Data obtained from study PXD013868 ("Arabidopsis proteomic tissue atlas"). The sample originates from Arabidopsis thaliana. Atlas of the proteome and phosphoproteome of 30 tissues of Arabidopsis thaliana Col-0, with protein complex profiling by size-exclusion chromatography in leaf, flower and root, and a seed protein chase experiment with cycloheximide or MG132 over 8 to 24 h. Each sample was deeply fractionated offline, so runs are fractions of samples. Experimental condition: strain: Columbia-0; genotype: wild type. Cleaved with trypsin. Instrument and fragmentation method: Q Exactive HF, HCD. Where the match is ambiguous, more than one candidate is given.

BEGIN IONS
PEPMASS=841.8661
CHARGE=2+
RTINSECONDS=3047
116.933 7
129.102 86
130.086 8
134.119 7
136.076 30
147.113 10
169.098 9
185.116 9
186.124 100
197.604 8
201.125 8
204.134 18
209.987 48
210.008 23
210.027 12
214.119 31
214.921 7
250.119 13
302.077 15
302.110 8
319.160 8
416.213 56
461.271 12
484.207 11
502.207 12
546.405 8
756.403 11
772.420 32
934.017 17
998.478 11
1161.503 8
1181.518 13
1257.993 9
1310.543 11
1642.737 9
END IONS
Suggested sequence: DEKEFSC(+57.02)EIEPDGK
Conf.: highly likely, 90%
Monoisotopic mass: 1681.7141 Da; Mass error: +2.1 ppm; Matched intensity: 49%; From protein: Alpha-crystallin domain-containing protein 22.3 (ACD22.3, Q84K79); Organism: Arabidopsis thaliana; Observed mass: 1681.718 Da; Order taken from the database: D1-K3, F5-E10
Explained peaks:
y(2)-H2O 186.124
y(1)-H2O 129.102
y(4) 416.213
y(2) 204.134
y(10) 1181.518
b(4) 502.207
y(11) 1310.543
b(4)-H2O 484.207
y(1) 147.113
y(1)-NH3 130.086
y(3) 319.160